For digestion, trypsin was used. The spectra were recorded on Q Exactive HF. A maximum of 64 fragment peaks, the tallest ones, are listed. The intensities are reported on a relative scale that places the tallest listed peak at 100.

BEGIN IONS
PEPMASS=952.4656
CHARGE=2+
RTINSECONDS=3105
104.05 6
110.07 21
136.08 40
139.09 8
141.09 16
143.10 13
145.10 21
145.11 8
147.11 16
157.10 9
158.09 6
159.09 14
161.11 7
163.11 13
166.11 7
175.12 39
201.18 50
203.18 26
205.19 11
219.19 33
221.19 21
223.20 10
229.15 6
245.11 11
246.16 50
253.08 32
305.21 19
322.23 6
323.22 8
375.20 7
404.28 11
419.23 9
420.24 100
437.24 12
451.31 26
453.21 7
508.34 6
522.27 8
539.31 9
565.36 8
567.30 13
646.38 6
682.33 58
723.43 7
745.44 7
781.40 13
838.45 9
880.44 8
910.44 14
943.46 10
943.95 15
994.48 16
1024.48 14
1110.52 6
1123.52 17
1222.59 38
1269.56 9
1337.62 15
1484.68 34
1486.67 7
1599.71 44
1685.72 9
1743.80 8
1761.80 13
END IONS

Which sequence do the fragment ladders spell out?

Precursor (2+) at m/z 952.4656: neutral mass 1902.917 Da.

y ladder, read from the C-terminal end, beginning with water plus a proton (19.018):
y1 175.12: +156.10 = R
y2 246.16: +71.04 = A
y3 375.20: +129.04 = E
y4 522.27: +147.07 = F
y(n) 880.44: +358.17 = a gap, not read here
y(n) 994.48: +114.04 = N
y(n) 1123.52: +129.04 = E
y(n) 1222.59: +99.07 = V
y(n) 1337.62: +115.03 = D
y(n) 1484.68: +147.06 = F
Mass difference, last y ion to MH+: 419.24 = D with the terminal +304.21

With a proton (1.007) as the starting point, the b ladder from the N-terminus reads:
b1 420.24: +419.23 = D with the terminal +304.21
b2 567.30: +147.06 = F
b3 682.33: +115.03 = D
b4 781.40: +99.07 = V
b5 910.44: +129.04 = E
b6 1024.48: +114.04 = N
b8 1269.56: +245.08 = a gap that could be M + N

Between the cleavages of b 1269.56 and y 522.27, by the precursor mass: 113.10 = L/I

From these steps alone: (+304.21)-DFDVEN[245.08]LFEAR. L stands for leucine or isoleucine, which have the same mass.

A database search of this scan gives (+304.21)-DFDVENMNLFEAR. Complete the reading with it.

The gap of 245.08 is MN, calculated 245.083.
The whole peptide comes to 1902.909 Da, against 1902.917 measured.

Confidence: 0.99
Fragment annotation:
mz,ion
104.05,immonium M
158.09,y(1)-NH3
175.12,y(1)
246.16,y(2)
375.20,y(3)
420.24,b(1)
522.27,y(4)
539.31,a(2)
567.30,b(2)
682.33,b(3)
781.40,b(4)
880.44,y(7)
910.44,b(5)
943.46,precursor-H2O^2
943.95,precursor-NH3^2
994.48,y(8)
1024.48,b(6)
1123.52,y(9)
1222.59,y(10)
1269.56,b(8)
1337.62,y(11)
1484.68,y(12)